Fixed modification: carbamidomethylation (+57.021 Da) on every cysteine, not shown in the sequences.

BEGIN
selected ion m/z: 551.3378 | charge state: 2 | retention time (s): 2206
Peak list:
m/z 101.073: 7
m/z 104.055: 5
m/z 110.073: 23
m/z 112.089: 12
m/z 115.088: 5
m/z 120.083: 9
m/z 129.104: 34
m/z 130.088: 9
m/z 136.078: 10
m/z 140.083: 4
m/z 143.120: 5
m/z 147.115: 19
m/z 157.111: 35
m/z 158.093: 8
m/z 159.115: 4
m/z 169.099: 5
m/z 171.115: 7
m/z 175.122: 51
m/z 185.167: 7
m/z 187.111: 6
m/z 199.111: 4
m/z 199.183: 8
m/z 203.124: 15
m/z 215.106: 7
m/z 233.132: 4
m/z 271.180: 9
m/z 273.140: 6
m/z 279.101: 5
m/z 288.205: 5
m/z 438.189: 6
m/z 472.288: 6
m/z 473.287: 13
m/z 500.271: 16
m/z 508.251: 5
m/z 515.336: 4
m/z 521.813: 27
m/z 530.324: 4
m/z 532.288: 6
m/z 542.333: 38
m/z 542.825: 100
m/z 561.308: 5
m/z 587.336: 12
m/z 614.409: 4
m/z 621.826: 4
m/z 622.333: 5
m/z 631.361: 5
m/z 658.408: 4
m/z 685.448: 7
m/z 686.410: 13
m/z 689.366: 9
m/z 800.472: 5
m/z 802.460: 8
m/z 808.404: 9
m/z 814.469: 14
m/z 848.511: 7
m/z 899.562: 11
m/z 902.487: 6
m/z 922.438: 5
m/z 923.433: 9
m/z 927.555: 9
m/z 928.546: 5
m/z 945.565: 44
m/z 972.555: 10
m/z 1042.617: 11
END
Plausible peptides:
* RPYAVVQLR, 0.99
Elemental formula: C50H84N16O12; Theoretical neutral mass: 1100.6455 Da; Precursor error: +14.1 ppm; Bond coverage: 8 of 8; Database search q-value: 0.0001; Source protein: Methylenetetrahydrofolate--tRNA-(uracil-5-)-methyltransferase TrmFO (trmFO, A0AAW9K9R8); Protein's organism: Carnobacterium maltaromaticum; Measured neutral mass: 1100.661 Da; Residues whose order the peaks leave open: none
Explained peaks:
175.12 → y1
288.21 → y2
515.34 → y4
614.41 → y5
685.45 → y6
848.51 → y7
945.57 → y8
473.29 → y8²⁺
587.34 → b5
686.41 → b6
814.47 → b7
927.56 → b8
157.11 → y1-H2O
158.09 → y1-NH3
271.18 → y2-NH3
928.55 → y8-NH3
658.41 → a6
899.56 → a8
542.33 → p-H2O²⁺
542.83 → p-NH3²⁺
143.12 → AV-CO internal
171.12 → AV internal
101.07 → immonium Q
112.09 → immonium R-NH3
136.08 → immonium Y

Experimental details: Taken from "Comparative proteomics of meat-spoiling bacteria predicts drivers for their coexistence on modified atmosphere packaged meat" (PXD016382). Sample details: material: bacterial cells; medium: meat simulation medium; time: exponential growth phase. The peptides result from digestion with trypsin. For these measurements the instrument was Q Exactive HF-X and fragmentation was done by HCD.